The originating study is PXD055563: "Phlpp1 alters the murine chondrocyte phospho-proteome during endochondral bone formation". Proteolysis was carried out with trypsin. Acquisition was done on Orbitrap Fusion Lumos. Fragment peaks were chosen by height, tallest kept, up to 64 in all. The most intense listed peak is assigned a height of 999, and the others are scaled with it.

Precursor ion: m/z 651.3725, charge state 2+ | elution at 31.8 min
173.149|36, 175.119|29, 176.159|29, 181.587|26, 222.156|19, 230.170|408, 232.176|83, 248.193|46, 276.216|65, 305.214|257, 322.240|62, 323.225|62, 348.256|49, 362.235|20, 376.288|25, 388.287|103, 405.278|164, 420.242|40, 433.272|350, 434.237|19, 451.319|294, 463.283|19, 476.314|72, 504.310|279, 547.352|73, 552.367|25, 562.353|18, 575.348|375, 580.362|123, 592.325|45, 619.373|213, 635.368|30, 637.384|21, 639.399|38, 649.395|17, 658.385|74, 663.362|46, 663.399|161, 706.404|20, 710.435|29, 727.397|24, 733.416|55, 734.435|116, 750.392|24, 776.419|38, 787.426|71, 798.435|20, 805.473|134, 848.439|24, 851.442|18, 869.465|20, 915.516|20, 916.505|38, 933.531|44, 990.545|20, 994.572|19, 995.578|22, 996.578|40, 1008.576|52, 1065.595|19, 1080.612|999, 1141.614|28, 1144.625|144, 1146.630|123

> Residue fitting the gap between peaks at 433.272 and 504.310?
The spacing of 71.038 matches alanine (A), whose residue mass is 71.037.

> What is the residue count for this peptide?
It contains 7 residues.

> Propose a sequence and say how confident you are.
[TMTpro]-GAAAM[Oxidation]EK[TMTpro] (prob. 0.99)

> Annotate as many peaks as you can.
305.214 is cleaved tag, 362.235 is b1, 405.278 is a2, 433.272 is b2, 451.319 is y1, 476.314 is a3, 504.310 is b3, 547.352 is a4, 562.353 is y2-H2O, 575.348 is b4, 580.362 is y2, 619.373 is prec-CH4SO^2, 658.385 is b5-CH4SO, 663.399 is y3-CH4SO, 727.397 is y3, 734.435 is y4-CH4SO, 787.426 is b6-CH4SO, 798.435 is y4, 805.473 is y5-CH4SO, 869.465 is y5

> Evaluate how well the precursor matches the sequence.
Using the theoretical m/z of 651.3726, one obtains an error of -0.1 ppm.